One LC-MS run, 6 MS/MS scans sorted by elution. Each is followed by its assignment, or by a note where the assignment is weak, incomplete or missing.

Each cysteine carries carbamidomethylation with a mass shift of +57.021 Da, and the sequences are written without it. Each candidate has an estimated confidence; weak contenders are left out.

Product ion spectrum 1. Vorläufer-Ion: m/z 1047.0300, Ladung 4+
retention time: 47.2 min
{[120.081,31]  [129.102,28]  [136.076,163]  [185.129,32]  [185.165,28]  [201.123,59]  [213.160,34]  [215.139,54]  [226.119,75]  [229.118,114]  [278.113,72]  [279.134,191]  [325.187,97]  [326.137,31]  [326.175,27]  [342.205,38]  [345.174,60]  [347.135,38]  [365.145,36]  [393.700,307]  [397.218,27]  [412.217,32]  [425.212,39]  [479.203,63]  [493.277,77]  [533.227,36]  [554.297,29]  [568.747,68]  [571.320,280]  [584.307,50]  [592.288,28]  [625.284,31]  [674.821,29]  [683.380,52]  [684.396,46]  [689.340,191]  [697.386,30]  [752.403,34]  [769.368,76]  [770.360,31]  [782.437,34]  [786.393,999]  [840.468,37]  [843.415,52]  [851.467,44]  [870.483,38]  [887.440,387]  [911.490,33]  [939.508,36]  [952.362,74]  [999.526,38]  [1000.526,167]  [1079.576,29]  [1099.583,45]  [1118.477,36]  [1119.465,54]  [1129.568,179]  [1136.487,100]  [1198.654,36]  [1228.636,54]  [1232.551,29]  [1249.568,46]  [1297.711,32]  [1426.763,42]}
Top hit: (+42.01)-QERYVEKIIIHEKYNSATEGNDIALVEITPPISCGR, probability 60%
Fragment annotation:
mz,ion
136.076,imm Y
185.129,IA internal
185.165,LV-28 internal
201.123,IS internal
213.160,LV internal
215.139,IT internal
229.118,VE internal
278.113,YN internal
342.205,LVE internal
345.174,y6^2
347.135,YNS-18 internal
365.145,YNS internal
393.700,y7^2
479.203,y4
493.277,IIHE internal
592.288,y5
689.340,y6
769.368,y7-17
786.393,y7
887.440,y8
1000.526,y9
1129.568,y10
1228.636,y11
1297.711,b10-17

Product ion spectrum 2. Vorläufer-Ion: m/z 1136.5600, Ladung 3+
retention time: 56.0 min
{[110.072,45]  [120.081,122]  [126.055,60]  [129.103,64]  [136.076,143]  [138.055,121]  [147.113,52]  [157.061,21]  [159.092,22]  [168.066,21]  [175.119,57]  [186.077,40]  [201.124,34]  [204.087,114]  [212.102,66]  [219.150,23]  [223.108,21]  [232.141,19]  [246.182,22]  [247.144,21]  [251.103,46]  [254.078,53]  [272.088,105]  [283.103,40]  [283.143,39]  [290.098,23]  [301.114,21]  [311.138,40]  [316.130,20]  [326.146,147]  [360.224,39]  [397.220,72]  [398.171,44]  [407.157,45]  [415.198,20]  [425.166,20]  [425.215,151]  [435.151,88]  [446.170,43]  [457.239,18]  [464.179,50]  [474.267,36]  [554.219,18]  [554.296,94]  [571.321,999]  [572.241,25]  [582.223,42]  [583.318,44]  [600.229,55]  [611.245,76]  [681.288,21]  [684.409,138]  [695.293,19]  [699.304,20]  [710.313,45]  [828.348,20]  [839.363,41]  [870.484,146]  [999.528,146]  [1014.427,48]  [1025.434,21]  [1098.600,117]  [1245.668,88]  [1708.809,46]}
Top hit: STKEVDQQLLSVQTRN(+0.98)SSCFVEWIPNNVK, probability 25%; alternatively STKEVDQQLLSVQTRNSSCFVEWIPNNVK selected as M+1, probability 20%; alternatively STKEVDQ(+0.98)QLLSVQTRNSSCFVEWIPNNVK, probability 15%; alternatively STKEVDQQLLSVQ(+0.98)TRNSSCFVEWIPNNVK, probability 15%
Fragment annotation under the best match:
mz,ion
120.081,imm F
129.103,y1-18
147.113,y1
201.124,LS internal
212.102,PN internal
219.150,FV-28 internal
246.182,y2
247.144,FV internal
272.088,N(+0.98)SS-18 internal
290.098,N(+0.98)SS internal
316.130,EW internal
326.146,PNN internal
360.224,y3
415.198,VEW internal
425.215,PNNV internal
457.239,y4-17
474.267,y4
554.296,y5-17
571.321,y5
684.409,y6
870.484,y7
999.528,y8
1098.600,y9
1245.668,y10

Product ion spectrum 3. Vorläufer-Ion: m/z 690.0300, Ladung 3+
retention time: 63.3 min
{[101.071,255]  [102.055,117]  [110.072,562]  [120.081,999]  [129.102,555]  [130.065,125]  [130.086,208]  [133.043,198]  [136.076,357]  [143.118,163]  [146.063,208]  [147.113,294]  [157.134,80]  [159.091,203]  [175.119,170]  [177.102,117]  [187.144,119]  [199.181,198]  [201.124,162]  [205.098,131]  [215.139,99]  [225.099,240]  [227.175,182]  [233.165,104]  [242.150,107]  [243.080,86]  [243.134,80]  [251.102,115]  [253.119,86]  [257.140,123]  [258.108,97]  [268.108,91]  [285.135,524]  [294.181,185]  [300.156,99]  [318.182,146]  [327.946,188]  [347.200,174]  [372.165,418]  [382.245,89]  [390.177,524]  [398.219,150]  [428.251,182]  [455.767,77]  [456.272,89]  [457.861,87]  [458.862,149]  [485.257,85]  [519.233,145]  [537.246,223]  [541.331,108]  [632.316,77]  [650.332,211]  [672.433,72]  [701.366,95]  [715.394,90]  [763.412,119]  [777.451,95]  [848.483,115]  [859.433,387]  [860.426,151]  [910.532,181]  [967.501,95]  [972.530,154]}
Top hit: KLADLCTGLQGFLIFHSF selected as M+1, probability 90%
Fragment annotation:
mz,ion
101.071,imm Q
110.072,imm H
120.081,imm F
133.043,imm C(cam)
253.119,y2
300.156,LAD internal
318.182,GFL internal
372.165,y3-18
390.177,y3
398.219,IFH internal
428.251,b4
519.233,y4-18
537.246,y4
541.331,b5
632.316,y5-18
650.332,y5
701.366,b6
763.412,y6
859.433,b8
967.501,y8

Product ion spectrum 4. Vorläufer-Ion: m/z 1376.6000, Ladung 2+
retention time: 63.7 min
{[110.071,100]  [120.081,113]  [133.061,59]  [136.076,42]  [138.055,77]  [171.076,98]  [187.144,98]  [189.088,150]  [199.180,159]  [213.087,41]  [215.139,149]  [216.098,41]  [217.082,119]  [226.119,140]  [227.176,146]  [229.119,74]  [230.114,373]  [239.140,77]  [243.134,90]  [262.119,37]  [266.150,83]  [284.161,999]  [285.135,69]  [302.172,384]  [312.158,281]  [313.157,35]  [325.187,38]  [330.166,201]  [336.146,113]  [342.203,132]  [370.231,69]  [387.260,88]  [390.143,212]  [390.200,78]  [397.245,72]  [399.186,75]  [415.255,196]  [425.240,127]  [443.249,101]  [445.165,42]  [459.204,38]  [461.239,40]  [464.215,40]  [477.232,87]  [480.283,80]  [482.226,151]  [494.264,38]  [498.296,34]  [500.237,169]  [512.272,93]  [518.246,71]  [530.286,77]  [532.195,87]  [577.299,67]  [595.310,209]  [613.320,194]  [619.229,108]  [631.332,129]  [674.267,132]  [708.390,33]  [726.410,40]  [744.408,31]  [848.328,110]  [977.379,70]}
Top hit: STLIDTLFNTNFEDYESSHFCPN selected as M+1, probability 90%
Fragment annotation:
mz,ion
110.071,imm H
120.081,imm F
133.061,y1
136.076,imm Y
171.076,b2-18
187.144,TL-28 internal
189.088,b2
199.180,LI-28 internal
213.087,y2-17
215.139,TL internal
216.098,NT internal
217.082,DT internal
227.176,LI internal
229.119,ID internal
230.114,y2
262.119,FN internal
284.161,b3-18
285.135,HF internal
302.172,b3
312.158,IDT-18 internal
330.166,IDT internal
342.203,LID internal
387.260,a4
390.143,y3
397.245,b4-18
415.255,b4
443.249,TLID internal
445.165,HFC internal
477.232,DTLF internal
512.272,b5-18
530.286,b5
532.195,SHFC internal
613.320,b6-18
631.332,b6
674.267,y5
726.410,b7-18
744.408,b7
848.328,y7
977.379,y8

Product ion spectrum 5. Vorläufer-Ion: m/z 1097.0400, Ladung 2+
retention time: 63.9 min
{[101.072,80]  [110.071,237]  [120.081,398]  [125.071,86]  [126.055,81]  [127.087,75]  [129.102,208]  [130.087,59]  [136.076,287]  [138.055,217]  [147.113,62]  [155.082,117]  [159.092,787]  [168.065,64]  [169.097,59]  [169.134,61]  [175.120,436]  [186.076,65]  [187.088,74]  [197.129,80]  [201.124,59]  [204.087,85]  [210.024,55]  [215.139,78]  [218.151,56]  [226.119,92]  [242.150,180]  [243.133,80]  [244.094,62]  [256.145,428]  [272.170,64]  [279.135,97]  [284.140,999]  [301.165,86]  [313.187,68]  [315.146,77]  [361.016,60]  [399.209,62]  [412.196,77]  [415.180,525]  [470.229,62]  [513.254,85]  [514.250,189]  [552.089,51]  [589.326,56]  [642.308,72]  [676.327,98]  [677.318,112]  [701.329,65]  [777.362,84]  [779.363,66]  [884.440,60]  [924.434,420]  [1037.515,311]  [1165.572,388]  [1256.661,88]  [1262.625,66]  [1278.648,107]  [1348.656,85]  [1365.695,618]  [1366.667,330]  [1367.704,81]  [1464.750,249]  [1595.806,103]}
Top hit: GAWPWMVSLQIFTYNSHR, probability 99%
Fragment annotation:
mz,ion
101.072,a2
110.071,imm H
120.081,imm F
136.076,imm Y
159.092,imm W
175.120,y1
201.124,SL internal
242.150,LQ internal
256.145,WP-28 internal
284.140,WP internal
315.146,b3
399.209,y3
412.196,b4
415.180,PWM internal
513.254,y4
514.250,PWMV internal
676.327,y5
777.362,y6
924.434,y7
1037.515,y8
1165.572,y9
1278.648,y10
1348.656,y11-17
1365.695,y11
1464.750,y12
1595.806,y13

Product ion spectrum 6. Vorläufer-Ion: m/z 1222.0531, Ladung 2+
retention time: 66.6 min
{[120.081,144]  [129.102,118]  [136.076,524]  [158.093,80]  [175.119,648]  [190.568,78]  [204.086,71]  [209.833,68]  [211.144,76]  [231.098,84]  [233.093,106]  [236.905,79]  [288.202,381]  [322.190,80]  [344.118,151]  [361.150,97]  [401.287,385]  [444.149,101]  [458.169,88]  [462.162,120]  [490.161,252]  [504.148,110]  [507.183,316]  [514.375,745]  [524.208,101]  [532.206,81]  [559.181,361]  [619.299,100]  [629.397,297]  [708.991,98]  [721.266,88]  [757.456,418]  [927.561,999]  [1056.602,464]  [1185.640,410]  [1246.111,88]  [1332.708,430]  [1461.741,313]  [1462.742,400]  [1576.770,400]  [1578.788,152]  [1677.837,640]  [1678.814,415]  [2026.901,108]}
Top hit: YN(+0.98)GGNCVTDEFEEGIQDIILR, probability 90%; alternatively YNGGN(+0.98)CVTDEFEEGIQDIILR, probability 10%
Fragment annotation under the best match:
mz,ion
120.081,imm F
136.076,imm Y
158.093,y1-17
175.119,y1
288.202,y2
344.118,N(+0.98)GGN internal
401.287,y3
490.161,b5-17
507.183,b5
514.375,y4
629.397,y5
757.456,y6
927.561,y8
1056.602,y9
1185.640,y10
1332.708,y11
1461.741,y12
1462.742,y12 isotope
1576.770,y13
1677.837,y14

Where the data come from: This sample is of Homo sapiens origin. Experimental condition: material: ejaculated spermatozoa. Peptide fragmentation: HCD.